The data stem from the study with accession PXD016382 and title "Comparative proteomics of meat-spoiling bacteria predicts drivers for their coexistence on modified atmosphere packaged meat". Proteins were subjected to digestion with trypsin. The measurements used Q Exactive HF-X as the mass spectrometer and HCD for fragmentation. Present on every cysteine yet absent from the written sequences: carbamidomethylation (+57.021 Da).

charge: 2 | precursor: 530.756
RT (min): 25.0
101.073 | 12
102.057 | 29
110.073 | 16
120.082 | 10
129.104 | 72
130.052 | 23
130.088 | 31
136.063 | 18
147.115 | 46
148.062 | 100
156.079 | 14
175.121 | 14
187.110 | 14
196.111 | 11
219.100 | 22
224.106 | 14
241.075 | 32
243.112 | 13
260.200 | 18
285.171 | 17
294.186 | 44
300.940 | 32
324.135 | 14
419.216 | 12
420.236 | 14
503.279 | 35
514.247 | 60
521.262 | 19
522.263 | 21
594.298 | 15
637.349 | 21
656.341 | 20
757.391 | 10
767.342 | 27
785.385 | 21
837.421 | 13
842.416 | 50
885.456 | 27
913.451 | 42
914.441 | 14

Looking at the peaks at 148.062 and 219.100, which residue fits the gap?
Observed difference: 71.038. Matching residue: alanine (A). Residue mass: 71.037.

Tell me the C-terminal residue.
Glutamate, i.e. E.

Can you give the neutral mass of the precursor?
Multiplying (m/z − 1.00728) by 2 gives a neutral mass of 1059.497 Da.

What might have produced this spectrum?
ERLEQEGAE
Match probability: 95%

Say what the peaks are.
{"148.06": "y1", "219.10": "y2", "656.34": "b5", "785.39": "b6", "842.42": "b7", "913.45": "b8", "130.05": "y1-H2O", "914.44": "y8-NH3", "102.06": "a1", "757.39": "a6", "885.46": "a8", "101.07": "Q immonium"}

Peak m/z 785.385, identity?
The ion at m/z 785.385 is b6, corresponding to the first 6 residues (ERLEQE), charge 1+.

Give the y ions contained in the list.
y1 and y2.

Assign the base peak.
Peak at m/z 148.062, assigned y1: the last residue (E), charge 1+.

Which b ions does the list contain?
b5, b6, b7 and b8.